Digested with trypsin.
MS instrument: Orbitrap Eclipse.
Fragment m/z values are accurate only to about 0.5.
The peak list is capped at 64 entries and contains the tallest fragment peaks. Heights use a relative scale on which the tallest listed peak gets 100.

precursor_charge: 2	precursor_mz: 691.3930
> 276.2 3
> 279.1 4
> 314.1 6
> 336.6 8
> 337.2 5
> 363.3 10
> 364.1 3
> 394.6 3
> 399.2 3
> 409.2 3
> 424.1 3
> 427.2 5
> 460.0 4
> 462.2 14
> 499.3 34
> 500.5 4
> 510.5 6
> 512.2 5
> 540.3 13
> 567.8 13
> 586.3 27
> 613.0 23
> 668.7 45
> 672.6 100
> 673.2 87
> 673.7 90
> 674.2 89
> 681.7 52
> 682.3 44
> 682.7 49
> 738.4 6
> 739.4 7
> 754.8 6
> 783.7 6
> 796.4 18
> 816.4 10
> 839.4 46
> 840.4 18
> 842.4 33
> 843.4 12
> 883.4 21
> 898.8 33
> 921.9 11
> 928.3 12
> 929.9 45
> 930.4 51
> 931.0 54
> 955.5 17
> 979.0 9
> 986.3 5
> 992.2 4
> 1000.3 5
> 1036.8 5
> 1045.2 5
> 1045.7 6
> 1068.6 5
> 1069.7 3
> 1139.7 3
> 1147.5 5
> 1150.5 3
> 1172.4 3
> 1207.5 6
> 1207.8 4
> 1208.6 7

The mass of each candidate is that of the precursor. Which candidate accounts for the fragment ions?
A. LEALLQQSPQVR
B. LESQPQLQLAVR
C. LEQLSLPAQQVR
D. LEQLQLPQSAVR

Answer A: LEALLQQSPQVR. Matched b and y ions per candidate: 13 for A, 4 for B, 3 for C and 3 for D.

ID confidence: high
Fragment annotation: 682.3: p-H2O^2 | 499.3: y4 | 842.4: y7 | 586.3: y5 | 883.4: b8 | 796.4: b7 | 955.5: y8 | 540.3: b5 | 843.4: y7 M+1 | 314.1: b3 | 427.2: b4 | 1068.6: y9 | 500.5: y4 M+1 | 1069.7: y9 M+1 | 1139.7: y10 | 399.2: a4 | 409.2: b4-H2O